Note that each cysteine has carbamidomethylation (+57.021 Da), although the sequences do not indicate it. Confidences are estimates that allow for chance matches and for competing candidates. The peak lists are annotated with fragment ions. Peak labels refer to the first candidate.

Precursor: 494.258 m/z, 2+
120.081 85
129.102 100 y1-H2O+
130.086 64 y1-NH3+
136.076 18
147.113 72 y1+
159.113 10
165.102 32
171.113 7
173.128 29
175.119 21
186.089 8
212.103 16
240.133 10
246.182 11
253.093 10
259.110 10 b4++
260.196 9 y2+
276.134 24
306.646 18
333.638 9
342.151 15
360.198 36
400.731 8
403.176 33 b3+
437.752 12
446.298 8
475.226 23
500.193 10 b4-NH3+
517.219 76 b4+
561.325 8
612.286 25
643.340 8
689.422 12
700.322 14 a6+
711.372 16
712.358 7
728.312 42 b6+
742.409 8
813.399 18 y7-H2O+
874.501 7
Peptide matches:
* RMDNPNIK: highly likely, 95%
Mods: none | Monoisotopic mass: 986.4967 Da | Intensity explained: 47% | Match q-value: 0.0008 | Neutral mass: 986.501 Da | Residues the ladder does not order: R1-D3, P5-N6

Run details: The digesting enzyme was trypsin. The instrument in this experiment was Q Exactive.